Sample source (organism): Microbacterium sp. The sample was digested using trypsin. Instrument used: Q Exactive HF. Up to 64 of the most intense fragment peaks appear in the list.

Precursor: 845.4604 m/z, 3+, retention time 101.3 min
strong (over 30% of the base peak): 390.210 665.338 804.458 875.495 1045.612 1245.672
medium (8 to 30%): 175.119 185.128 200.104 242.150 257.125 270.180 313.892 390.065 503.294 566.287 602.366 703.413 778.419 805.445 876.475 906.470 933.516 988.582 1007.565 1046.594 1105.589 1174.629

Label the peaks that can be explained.
y(1) +R (175.119), y(4) +GGT (390.210), y(5) +L (503.294), y(6) +V (602.366), y(7) +T (703.413), y(8) +T (804.458), y(9) +A (875.495), y(10) +I (988.582), y(11) +G (1045.612), y(12) +E (1174.629), y(13) +A (1245.672), b(7) (665.338), b(8) +L (778.419), b(9) +Q (906.470), b(11) +QA (1105.589), int(AL) (185.128), int(AQ) (200.104), int(LQ) (242.150), int(QQ) (257.125), int(VLG) (270.180)

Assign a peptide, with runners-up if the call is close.
1) AHAQSAVLQQALAAEGIATTVLGGTR, 99%

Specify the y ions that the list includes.
y1, y4, y5, y6, y7, y8, y9, y10, y11, y12 and y13.

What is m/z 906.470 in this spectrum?
m/z 906.470 is labelled b(9), which refers to the first 9 residues (AHAQSAVLQ), charge 1+.

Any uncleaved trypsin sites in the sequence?
No site was missed.

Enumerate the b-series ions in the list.
b7, b8, b9 and b11.